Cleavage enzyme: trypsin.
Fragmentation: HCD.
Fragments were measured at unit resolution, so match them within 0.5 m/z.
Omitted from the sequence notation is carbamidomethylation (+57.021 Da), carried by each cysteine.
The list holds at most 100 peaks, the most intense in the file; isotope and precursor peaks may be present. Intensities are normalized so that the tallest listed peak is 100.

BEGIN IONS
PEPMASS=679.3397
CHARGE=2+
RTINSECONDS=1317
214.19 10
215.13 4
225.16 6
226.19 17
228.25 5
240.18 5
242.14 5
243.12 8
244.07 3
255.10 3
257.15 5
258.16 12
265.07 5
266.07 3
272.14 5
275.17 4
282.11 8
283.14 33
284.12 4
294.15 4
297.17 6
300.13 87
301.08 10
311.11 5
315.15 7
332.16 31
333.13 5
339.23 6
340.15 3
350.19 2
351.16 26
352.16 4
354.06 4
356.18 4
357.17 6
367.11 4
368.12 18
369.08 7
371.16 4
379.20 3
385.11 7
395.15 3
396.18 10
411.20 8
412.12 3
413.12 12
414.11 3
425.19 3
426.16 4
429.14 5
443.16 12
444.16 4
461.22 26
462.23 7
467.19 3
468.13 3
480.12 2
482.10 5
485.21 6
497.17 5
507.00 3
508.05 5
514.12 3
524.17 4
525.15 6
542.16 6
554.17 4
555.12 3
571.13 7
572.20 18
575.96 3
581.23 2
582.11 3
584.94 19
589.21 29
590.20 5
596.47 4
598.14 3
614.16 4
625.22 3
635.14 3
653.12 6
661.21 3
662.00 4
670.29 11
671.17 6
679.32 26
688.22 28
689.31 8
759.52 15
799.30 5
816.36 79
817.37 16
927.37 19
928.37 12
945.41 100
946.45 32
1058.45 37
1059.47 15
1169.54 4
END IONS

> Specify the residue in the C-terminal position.
K, lysine.

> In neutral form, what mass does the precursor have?
1356.665 Da; that is (m/z − 1.00728) times 2.

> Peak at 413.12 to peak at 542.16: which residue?
For a gap of 129.04, the match is glutamate (E), with residue mass 129.04.

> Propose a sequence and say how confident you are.
GNQIEGAVQEGQK
Probability correct: 0.99
Other possibilities: nothing close

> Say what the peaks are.
y9	945.41
b3	300.13
y8	816.36
y10	1058.45
b3-NH3	283.14
y9 iso1	946.45
y3	332.16
y5	589.21
y6	688.22
y4	461.22
y11-H2O++	584.94
y9-H2O	927.37
y5-NH3	572.20
y8 iso1	817.37
y7	759.52
y10 iso1	1059.47
y2-NH3	258.16
b4	413.12
y4-H2O	443.16
b4-NH3	396.18
b3-H2O	282.11
y6 iso1	689.31
y3-NH3	315.15
y4 iso1	462.23
b5	542.16
b5-NH3	525.15
y8-NH3	799.30
a3	272.14
y5 iso1	590.20
y2-H2O	257.15
y2	275.17
y11-NH3	1169.54
b5-H2O	524.17
b4-H2O	395.15
b4 iso1	414.11
b6-NH3	582.11
b6-H2O	581.23

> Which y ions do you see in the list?
y2, y3, y4, y5, y6, y7, y8, y9 and y10.

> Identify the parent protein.
Orotate phosphoribosyltransferase (pyrE, P25972), residues 109 to 121.

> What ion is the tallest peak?
The ion y9 gives the peak at m/z 945.41; it corresponds to the last 9 residues (EGAVQEGQK), charge 1+.

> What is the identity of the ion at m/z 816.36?
What appears at m/z 816.36 is y8, namely the last 8 residues (GAVQEGQK), charge 1+.